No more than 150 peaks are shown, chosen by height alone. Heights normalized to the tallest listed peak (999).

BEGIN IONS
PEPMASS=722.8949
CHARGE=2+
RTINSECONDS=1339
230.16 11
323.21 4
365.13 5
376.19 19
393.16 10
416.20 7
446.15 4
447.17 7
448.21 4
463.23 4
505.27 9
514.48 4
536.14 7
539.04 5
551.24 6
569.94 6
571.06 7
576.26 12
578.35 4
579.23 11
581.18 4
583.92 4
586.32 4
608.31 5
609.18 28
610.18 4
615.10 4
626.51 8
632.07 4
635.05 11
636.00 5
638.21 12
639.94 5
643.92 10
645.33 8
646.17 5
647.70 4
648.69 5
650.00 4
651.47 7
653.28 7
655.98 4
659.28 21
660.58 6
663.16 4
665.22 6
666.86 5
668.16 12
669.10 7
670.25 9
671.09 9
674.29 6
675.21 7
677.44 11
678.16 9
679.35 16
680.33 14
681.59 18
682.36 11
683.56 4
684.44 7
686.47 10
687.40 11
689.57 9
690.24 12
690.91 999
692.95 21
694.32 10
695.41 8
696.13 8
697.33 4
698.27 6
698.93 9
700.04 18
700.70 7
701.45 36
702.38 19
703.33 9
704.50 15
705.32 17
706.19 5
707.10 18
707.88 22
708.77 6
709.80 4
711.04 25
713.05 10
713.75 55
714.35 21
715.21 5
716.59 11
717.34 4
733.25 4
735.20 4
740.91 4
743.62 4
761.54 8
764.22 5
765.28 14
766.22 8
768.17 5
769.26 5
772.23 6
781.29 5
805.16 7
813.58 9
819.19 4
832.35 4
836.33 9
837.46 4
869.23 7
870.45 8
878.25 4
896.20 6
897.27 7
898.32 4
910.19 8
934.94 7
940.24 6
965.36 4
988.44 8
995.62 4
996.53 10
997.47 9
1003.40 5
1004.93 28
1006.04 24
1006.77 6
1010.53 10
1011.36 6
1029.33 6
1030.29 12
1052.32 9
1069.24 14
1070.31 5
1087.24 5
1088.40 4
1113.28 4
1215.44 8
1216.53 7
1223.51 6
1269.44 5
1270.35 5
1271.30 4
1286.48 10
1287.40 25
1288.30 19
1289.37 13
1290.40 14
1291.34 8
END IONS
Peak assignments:
b3	609.18
precursor-H2O 2+	713.75
b3 M+1	610.18
Match: [+229.1629]-YSEIM[+15.9949]AEK[+229.1629]
P(correct): 70%
Not ruled out: -
Precursor neutral mass: 1443.775 Da

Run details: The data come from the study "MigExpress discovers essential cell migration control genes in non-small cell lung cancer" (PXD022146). The sample originates from Homo sapiens. Digested with trypsin. Data were collected with CID fragmentation on Orbitrap Fusion Lumos. Low-resolution MS/MS; allow 0.5 m/z on fragment masses.